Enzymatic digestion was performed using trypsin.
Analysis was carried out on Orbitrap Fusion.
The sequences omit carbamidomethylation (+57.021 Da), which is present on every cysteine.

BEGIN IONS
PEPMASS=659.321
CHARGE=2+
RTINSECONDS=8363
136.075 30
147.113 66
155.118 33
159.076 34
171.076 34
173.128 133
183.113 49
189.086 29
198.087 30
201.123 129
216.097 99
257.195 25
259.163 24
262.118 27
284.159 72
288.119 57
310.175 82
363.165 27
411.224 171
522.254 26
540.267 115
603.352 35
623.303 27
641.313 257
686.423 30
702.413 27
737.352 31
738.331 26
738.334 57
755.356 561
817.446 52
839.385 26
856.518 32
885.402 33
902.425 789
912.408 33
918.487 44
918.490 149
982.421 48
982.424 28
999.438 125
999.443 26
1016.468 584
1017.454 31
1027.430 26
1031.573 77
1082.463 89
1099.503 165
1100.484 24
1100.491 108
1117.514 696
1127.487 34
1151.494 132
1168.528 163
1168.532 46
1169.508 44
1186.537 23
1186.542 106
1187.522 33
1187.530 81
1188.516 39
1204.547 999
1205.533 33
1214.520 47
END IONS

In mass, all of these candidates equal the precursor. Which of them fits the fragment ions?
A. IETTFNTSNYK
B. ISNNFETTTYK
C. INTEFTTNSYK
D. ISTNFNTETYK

D.

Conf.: near certain, 99%
Explained peaks:
m/z 136.08: immonium Y
m/z 147.11: y1
m/z 171.08: internal ST-H2O
m/z 173.13: a2
m/z 183.11: b2-H2O
m/z 189.09: internal ST
m/z 198.09: internal TN-H2O
m/z 201.12: b2
m/z 216.10: internal TN
m/z 262.12: internal NF
m/z 284.16: b3-H2O
m/z 310.18: y2
m/z 363.17: internal TNF
m/z 411.22: y3
m/z 522.25: y4-H2O
m/z 540.27: y4
m/z 623.30: y5-H2O
m/z 641.31: y5
m/z 737.35: y6-H2O
m/z 738.33: y6-NH3
m/z 755.36: y6
m/z 885.40: y7-NH3
m/z 902.43: y7
m/z 999.44: y8-NH3
m/z 1016.47: y8
m/z 1099.50: y9-H2O
m/z 1100.49: y9-NH3
m/z 1117.51: y9
m/z 1186.54: y10-H2O
m/z 1187.52: y10-NH3
m/z 1188.52: y10-NH3 iso1
m/z 1204.55: y10